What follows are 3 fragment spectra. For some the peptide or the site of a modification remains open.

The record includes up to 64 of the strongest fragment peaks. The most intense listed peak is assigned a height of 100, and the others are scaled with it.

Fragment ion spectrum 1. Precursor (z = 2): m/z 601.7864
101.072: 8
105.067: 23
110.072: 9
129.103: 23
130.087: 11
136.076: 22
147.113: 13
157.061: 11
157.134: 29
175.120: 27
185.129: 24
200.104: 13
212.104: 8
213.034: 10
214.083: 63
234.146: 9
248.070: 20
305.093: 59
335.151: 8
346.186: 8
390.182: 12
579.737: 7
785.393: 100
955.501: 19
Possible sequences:
1. SC(cam)GLPNVENGR (confidence 0.99)
Calculated mass: 1201.5510 Da
Protein: Coagulation factor XIII B chain (F13B, A0A9L0S2P1)
Organism: Equus caballus
Residues whose order the peaks leave open: S1-C2, P5-E8, N9-G10
Annotation:
785.393  y7
305.093  b3
175.120  y1
248.070  b2
955.501  y9
346.186  y3
212.104  internal-PN

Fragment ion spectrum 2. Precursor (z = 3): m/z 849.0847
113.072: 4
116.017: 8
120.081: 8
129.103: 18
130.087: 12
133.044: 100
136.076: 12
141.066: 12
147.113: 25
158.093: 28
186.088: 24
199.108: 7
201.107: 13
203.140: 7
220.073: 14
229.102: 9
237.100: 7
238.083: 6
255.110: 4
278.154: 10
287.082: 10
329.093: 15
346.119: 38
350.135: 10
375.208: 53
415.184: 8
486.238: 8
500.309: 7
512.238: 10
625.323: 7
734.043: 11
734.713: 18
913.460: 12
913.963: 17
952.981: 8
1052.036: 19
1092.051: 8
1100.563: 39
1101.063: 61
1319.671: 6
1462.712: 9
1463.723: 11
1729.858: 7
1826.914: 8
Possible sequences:
1. NAC(cam)PPTSELLGSPDRLFWEPMK (confidence 0.90)
Calculated mass: 2544.2141 Da
Protein: Glutathione peroxidase (GPX3, A0A9L0SW24)
Organism: Equus caballus
Residues whose order the peaks leave open: N1-A2, P5-T6, S7-L10, G11-E19
Annotation:
133.044  C(cam) immonium
1101.063  y19++ isotope
375.208  y3
1100.563  y19++
346.119  b3
158.093  a2
147.113  y1
186.088  b2
1052.036  y18++
129.103  y1-H2O
329.093  b3-NH3
201.107  internal-PM-CO
130.087  y1-NH3
734.043  y19+++
1463.723  y12 isotope
512.238  internal-PPTSE
278.154  y2
1462.712  y12
229.102  internal-PM
952.981  y16++
120.081  F immonium
486.238  y4-H2O
415.184  internal-PTSE
1092.051  y19-NH3++
199.108  internal-PT
625.323  internal-PPTSEL

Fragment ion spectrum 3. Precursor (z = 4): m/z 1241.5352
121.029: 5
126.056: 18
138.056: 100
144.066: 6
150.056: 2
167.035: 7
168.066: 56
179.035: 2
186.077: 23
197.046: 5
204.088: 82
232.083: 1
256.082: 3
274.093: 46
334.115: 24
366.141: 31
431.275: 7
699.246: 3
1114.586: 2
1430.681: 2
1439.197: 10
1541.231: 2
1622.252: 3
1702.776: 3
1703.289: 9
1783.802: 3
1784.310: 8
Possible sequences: no confident match

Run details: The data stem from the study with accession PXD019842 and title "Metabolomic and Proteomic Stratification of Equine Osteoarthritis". This one is from Equus caballus. Digested with trypsin. The mass spectrometer used for acquisition was Q Exactive.